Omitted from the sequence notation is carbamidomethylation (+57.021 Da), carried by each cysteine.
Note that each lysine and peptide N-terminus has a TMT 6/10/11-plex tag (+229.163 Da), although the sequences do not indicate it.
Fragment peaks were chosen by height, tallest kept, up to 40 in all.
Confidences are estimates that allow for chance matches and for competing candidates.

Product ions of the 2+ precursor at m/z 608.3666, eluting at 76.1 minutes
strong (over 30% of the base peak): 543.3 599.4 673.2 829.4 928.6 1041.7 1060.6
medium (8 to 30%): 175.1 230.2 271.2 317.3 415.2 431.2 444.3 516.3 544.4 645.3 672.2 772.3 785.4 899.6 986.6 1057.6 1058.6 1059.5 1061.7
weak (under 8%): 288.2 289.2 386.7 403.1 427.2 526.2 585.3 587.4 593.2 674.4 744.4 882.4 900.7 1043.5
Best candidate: SNIEVGVIR (99%)
Mods: only the fixed ones
Calculated mass: 1214.7186 Da
Share of listed intensity explained: 73%
Protein match: Proteasome subunit alpha type (PAPYR_948, A0ABQ8UUW4)
Position in protein: 207-215
Organism: Paratrimastix pyriformis
Precursor neutral mass: 1214.719 Da
Explained peaks: b_4 at 673.2 | y_5 at 543.3 | p-H2O++ at 599.4 | b_7 at 928.6 | b_6 at 829.4 | b_8 at 1041.7 | b_5 at 772.3 | y_8 at 899.6 | y_6 at 672.2 | y_7 at 785.4 | b_2 at 431.2 | y_2-NH3 at 271.2 | a_3 at 516.3 | y_4 at 444.3 | b_1 at 317.3 | a_4 at 645.3 | y_1 at 175.1 | y_4-NH3 at 427.2 | y_8 M+1 at 900.7 | b_4 M+1 at 674.4 | y_8-NH3 at 882.4 | a_5 at 744.4 | y_2 at 288.2 | a_2 at 403.1

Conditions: The specimen is from Paratrimastix pyriformis. The sample: material: cells; tmt channels: differential centrifugation subcellular fractions (LOPIT). The digesting enzyme was trypsin. Instrument used: Orbitrap Fusion. Fragmentation used: CID. MS2 resolution: low (0.5 m/z tolerance).